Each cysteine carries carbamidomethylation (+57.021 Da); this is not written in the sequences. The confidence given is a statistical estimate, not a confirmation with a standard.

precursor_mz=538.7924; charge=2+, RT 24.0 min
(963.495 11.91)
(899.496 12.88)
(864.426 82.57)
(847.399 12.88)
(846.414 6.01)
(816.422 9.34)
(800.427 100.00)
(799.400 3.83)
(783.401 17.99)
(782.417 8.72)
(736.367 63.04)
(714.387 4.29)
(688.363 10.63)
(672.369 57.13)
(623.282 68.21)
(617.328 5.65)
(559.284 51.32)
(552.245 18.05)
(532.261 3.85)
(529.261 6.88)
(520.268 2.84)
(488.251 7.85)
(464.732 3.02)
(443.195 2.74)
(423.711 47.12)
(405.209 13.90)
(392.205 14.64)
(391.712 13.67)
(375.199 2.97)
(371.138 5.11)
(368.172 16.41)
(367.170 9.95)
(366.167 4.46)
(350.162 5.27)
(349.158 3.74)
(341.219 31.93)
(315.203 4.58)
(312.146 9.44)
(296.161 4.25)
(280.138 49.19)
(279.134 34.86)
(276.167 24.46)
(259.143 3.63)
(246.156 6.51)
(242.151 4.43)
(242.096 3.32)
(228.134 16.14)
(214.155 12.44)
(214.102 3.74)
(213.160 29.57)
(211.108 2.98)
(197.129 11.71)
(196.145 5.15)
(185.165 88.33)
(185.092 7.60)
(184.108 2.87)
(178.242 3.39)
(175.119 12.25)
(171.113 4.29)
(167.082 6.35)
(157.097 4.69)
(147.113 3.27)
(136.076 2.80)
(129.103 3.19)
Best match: IVQIAM[Oxidation]ETR 0.99
Formula: C45H81N13O15S | Calculated mass: 1075.5696 Da | Mass error: +0.6 ppm | Cleavages seen: 8 of 8 | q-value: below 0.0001 | Protein match: Carbon monoxide dehydrogenase/acetyl-CoA synthase subunit alpha (P27988) | Protein positions: 301-309 | Species: Moorella thermoacetica | Neutral mass: 1075.570 Da | Residues the ladder does not order: none
Interpreted peaks: y1 = 175.119 | a2 = 185.165 | b2 = 213.160 | int. QI-CO = 214.155 | int. VQ = 228.134 | int. QI = 242.151 | y2-NH3 = 259.143 | y2 = 276.167 | y5++ = 312.146 | b3 = 341.219 | y3 = 405.209 | y7-H2O++ = 423.711 | y4 = 552.245 | y5-CH4SO = 559.284 | y5 = 623.282 | b6 = 672.369 | y6 = 736.367 | b7-H2O = 783.401 | y7-CH4SO = 800.427 | y7-H2O = 846.414 | y7-NH3 = 847.399 | y7 = 864.426 | y8-CH4SO = 899.496 | y8 = 963.495
Probable second peptide in the scan: QMQAELEAR (2+), giving y2 = 246.156 | y3 = 375.199 | y5 = 617.328 | y6 = 688.363 | y7 = 816.422

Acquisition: Source organism: Moorella thermoacetica ATCC 39073. Experimental condition: strain: ATCC 39073. Digestion: trypsin. Fragmentation by HCD; spectra measured on Orbitrap Fusion Lumos.